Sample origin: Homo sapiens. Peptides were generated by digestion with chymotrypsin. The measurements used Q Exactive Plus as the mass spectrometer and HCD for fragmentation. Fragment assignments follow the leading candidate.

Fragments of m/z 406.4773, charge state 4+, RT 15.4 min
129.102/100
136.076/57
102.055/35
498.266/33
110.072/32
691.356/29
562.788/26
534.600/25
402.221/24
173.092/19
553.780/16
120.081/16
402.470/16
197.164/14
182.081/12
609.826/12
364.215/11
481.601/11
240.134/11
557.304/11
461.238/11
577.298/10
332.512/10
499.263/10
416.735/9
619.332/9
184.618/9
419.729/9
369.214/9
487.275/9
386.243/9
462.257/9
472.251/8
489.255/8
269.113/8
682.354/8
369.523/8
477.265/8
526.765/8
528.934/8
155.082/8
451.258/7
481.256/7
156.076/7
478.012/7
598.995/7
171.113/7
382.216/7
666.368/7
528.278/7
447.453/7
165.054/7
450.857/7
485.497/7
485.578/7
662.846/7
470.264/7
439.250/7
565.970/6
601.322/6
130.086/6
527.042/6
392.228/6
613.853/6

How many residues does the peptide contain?
Length: 14 residues.

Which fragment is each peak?
102.055  imm. E
136.076  imm. Y
182.081  y1
184.618  b4-H2O^2
269.113  y2
332.512  y8^3
369.214  b4-NH3
386.243  b4
402.221  precursor-NH3^4
402.470  precursor-NH3^4+i
461.238  y12^3
498.266  y8^2
553.780  y9-H2O^2
562.788  y9^2
619.332  y10^2
662.846  y11^2
682.354  y12-H2O^2
691.356  y12^2

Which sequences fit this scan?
{"KIGSLEGKREQKSY": 0.99}

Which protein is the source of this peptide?
Phosphatidylinositol 3-kinase catalytic subunit type 3 (PIK3C3, Q8NEB9), residues 22 to 35.

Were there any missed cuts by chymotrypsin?
Missed cleavage count: 1; located after L5.